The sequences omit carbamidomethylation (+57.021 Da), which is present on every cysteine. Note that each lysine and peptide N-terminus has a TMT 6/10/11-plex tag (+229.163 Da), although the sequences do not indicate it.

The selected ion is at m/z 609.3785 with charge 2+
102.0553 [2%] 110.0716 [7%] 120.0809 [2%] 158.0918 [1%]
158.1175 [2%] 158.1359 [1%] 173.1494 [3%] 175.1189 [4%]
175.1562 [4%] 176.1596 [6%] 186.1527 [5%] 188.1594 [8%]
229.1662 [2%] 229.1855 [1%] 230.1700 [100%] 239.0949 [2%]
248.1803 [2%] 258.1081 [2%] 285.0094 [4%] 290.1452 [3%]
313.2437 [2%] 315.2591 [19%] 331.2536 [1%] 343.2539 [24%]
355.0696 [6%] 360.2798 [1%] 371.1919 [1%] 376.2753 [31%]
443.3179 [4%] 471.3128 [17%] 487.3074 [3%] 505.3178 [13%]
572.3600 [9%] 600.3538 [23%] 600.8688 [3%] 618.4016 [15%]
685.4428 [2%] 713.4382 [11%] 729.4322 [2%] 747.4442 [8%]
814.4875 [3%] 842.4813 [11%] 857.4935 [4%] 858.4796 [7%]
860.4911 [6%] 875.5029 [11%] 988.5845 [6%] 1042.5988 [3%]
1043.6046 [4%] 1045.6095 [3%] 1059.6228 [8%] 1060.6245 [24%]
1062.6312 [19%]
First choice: IAGLEEK - 45% / IAGELEK - 30%
The order of two neighbouring residues is in doubt.
Peak assignments under the best match: imm E at 102.0553, tag ion at 230.1700, a1 at 315.2591, b1 at 343.2539, internal AGLE at 371.1919, y1 at 376.2753, a3 at 443.3179, b3 at 471.3128, y2-H2O at 487.3074, y2 at 505.3178, parent-NH3²⁺ at 600.8688, a5 at 685.4428, b5 at 713.4382, y4-H2O at 729.4322, y4 at 747.4442, a6 at 814.4875, b6 at 842.4813, y6-H2O at 857.4935, y6-NH3 at 858.4796, y6 at 875.5029

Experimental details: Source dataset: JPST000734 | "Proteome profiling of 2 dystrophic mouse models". The sample was obtained from Mus musculus. Recorded for this sample: strain: C57BL/6 background; material: tibialis anterior muscle; health: mixed: healthy and Duchenne muscular dystrophy models; multiplexed genotypes: wild type, mdx, mdx52 (3 mice each); fraction: IEF fraction 57. Enzyme: trypsin. Fragmentation was carried out by HCD, with Q Exactive as the instrument.